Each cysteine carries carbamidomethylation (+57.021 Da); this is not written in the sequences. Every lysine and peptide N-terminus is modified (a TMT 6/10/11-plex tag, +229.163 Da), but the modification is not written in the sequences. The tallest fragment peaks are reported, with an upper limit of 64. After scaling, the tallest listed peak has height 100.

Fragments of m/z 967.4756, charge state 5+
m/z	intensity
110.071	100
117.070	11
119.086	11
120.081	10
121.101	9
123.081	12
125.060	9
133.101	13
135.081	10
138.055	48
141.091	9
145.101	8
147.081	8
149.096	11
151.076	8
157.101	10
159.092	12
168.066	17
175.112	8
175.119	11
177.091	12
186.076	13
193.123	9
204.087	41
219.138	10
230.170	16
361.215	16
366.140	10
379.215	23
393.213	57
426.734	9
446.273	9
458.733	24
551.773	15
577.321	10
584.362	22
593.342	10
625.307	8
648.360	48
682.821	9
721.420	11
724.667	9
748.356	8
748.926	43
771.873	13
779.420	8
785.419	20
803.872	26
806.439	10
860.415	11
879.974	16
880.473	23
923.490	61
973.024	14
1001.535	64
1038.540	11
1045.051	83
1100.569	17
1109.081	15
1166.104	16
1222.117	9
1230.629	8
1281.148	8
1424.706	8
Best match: M[Oxidation]TVAHMWFDNQIHEADTTENQSGVSFDKTSATWFALSR - near certain, 99%
Elemental formula: C207[13C]8H320N54[15N]2O67S2
Explained intensity: 70%
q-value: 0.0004
Organism: Mus musculus
Measured neutral mass: 4832.342 Da
Annotation:
110.071 → Imm-H
1045.051 → y17(2+)
1001.535 → y16(2+)
923.490 → y14(2+)
393.213 → b5(2+)
648.360 → b4
748.926 → y11(2+)
803.872 → b11(2+)
458.733 → b6(2+)
880.473 → y7
584.362 → b4-64
785.419 → b5
1100.569 → y18-17(2+)
1166.104 → y19(2+)
230.170 → cleaved tag
879.974 → y13(2+)
1109.081 → y18(2+)
551.773 → b7(2+)
973.024 → y15(2+)
159.092 → Imm-W
860.415 → b12(2+)
175.119 → y1
721.420 → b5-64
1038.540 → y9
577.321 → b3
806.439 → y12(2+)
593.342 → y5
120.081 → Imm-F
682.821 → b9(2+)
1222.117 → y20-17(2+)
724.667 → b16(3+)
446.273 → y4
1424.706 → y24(2+)
779.420 → y6
1230.629 → y20(2+)
625.307 → b8(2+)
1281.148 → y21(2+)

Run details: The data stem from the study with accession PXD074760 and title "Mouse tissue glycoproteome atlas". The origin of the sample is Mus musculus. The digesting enzyme was trypsin. Precursors were fragmented using HCD; instrument: Orbitrap Exploris 240.